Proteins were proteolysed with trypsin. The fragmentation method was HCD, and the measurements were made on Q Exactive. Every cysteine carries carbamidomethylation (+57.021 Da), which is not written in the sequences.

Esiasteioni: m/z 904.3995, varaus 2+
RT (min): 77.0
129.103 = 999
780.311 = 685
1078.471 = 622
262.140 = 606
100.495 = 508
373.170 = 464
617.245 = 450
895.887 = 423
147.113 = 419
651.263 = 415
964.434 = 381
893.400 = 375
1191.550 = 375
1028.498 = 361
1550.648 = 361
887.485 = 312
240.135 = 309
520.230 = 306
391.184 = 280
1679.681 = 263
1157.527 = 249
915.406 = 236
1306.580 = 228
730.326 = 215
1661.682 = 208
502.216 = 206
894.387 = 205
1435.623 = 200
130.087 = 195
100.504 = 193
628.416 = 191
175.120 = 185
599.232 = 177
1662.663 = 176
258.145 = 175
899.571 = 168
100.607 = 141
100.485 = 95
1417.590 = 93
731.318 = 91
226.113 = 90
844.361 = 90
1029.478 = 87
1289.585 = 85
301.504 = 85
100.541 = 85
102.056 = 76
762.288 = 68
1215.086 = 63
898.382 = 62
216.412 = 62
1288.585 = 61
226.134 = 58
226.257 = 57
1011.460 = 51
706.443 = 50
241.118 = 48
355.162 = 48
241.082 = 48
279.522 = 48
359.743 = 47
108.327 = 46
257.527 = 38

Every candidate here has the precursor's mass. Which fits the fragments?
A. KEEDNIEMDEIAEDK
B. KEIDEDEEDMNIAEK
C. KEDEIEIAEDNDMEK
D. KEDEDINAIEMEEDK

D

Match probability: 0.99
Fragment ions: y_1-H2O = 129.103, y_6 = 780.311, y_9 = 1078.471, y_2 = 262.140, b_3 = 373.170, b_5 = 617.245, prec-NH3²⁺ = 895.887, y_1 = 147.113, y_5 = 651.263, y_8 = 964.434, y_7 = 893.400, y_10 = 1191.550, b_9 = 1028.498, y_13 = 1550.648, b_2-H2O = 240.135, y_4 = 520.230, y_3 = 391.184, y_14 = 1679.681, b_10 = 1157.527, b_8 = 915.406, y_11 = 1306.580, b_6 = 730.326, b_14 = 1661.682, b_4 = 502.216, y_12 = 1435.623, y_1-NH3 = 130.087, b_5-H2O = 599.232, y_14-NH3 = 1662.663, b_2 = 258.145, b_12 = 1417.590, b_7 = 844.361, b_11+i = 1289.585, imm(E) = 102.056, y_6-H2O = 762.288, b_8-NH3 = 898.382, b_11 = 1288.585, b_9-NH3 = 1011.460, b_2-NH3 = 241.118, b_3-H2O = 355.162